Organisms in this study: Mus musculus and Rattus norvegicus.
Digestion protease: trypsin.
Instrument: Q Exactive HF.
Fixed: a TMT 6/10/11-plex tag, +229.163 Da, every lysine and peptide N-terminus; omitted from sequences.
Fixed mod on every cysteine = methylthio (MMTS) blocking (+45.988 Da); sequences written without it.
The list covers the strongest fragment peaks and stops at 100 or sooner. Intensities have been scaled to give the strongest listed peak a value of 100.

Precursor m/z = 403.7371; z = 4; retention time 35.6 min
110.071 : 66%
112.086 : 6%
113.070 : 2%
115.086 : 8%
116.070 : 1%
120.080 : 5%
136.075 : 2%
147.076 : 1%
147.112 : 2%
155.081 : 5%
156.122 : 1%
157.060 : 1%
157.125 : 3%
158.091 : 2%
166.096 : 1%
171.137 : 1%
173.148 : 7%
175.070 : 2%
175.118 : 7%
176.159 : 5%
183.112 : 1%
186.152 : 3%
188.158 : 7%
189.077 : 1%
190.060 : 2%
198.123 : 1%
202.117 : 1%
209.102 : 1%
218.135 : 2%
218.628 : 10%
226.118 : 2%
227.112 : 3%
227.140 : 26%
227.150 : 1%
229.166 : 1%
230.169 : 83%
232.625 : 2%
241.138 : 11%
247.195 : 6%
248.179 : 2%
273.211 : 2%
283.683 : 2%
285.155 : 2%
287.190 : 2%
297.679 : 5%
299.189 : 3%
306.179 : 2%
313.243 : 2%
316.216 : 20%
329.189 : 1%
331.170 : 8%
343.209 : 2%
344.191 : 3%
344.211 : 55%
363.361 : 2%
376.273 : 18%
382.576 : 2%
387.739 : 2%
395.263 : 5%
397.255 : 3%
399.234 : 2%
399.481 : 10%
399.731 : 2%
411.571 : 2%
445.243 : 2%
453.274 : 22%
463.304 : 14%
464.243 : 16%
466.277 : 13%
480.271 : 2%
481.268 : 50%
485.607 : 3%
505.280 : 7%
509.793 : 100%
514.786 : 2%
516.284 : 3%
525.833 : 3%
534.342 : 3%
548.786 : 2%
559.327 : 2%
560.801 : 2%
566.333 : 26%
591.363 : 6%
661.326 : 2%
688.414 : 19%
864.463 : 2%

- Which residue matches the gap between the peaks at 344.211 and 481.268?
  The gap is 137.057, which matches histidine (H), residue mass 137.059.

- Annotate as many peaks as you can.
  376.273 -> y_1; 463.304 -> y_2; 534.342 -> y_3; 591.363 -> y_4; 688.414 -> y_5; 466.277 -> y_7^2+; 509.793 -> y_8^2+; 566.333 -> y_9^2+; 344.211 -> b_1; 481.268 -> b_2; 241.138 -> b_2^2+; 297.679 -> b_3^2+; 464.243 -> b_2-NH3; 232.625 -> b_2-NH3^2+; 316.216 -> a_1; 453.274 -> a_2; 399.234 -> prec-H2O^4+; 399.481 -> prec-NH3^4+; 147.076 -> internal SS-CO; 155.081 -> internal PG; 157.060 -> internal SS-H2O; 175.070 -> internal SS; 226.118 -> internal PGA; 331.170 -> internal SSR; 110.071 -> Imm-H; 112.086 -> Imm-R-NH3; 230.169 -> cleaved tag; 399.731 -> prec-NH3^4+ 13C

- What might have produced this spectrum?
  NHLSSRPGASK, high

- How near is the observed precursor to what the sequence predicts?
  Against the calculated m/z of 403.7387, the error is -4.0 ppm.

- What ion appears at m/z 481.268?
  m/z 481.268: b_2, the first 2 residues (NH), charge 1+.